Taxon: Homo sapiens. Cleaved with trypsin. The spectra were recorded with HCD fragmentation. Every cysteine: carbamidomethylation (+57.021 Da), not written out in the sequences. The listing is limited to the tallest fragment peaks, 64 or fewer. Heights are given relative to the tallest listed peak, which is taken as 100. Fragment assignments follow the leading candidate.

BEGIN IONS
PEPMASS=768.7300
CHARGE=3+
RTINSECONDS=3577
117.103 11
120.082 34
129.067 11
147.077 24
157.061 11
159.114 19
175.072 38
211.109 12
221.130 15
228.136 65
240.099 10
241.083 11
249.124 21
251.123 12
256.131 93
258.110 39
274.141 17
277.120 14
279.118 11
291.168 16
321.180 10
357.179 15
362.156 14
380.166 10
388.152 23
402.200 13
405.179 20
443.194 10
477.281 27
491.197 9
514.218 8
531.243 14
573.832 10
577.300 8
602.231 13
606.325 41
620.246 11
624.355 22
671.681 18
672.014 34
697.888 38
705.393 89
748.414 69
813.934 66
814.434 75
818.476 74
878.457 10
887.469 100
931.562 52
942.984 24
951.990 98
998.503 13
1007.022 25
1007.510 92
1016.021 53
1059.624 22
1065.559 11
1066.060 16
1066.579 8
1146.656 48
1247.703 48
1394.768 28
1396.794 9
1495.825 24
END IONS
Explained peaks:
ion	m/z
immonium F	120.082
a2	147.077
b2-H2O	157.061
b2	175.072
int(TF-CO)	221.130
int(VQ)	228.136
int(QE-H2O)	240.099
int(TF)	249.124
int(FM-CO)	251.123
b3-H2O	256.131
int(QE)	258.110
b3	274.141
int(EF)	277.120
int(FM)	279.118
y3	321.180
int(VQE)	357.179
int(FMT-H2O)	362.156
int(FMT)	380.166
b4	402.200
int(QEF)	405.179
y4	477.281
b5-NH3	514.218
b5	531.243
y10 2+	573.832
y5	606.325
y11 2+	624.355
y12 2+	697.888
y6	705.393
y13 2+	748.414
y14 2+	813.934
y14 2+ 13C	814.434
y7	818.476
y15-H2O 2+	878.457
y15 2+	887.469
y8	931.562
y16-H2O 2+	942.984
y16 2+	951.990
y17-H2O 2+	1007.022
y17-NH3 2+	1007.510
y17 2+	1016.021
y9	1059.624
y18 2+	1065.559
y18 2+ 13C	1066.060
y10	1146.656
y11	1247.703
y12	1394.768
y13	1495.825
Call: SSVQEFMTFTSQLIVERSSK [0.99]
Modifications: none
Share of listed intensity explained: 87%
Backbone bonds with an ion: 16 of 19
Protein: Synaptobrevin homolog YKT6 (YKT6, O15498)
Residues: 34-53
Observed mass: 2303.168 Da
Order not shown by the fragments: S18-K20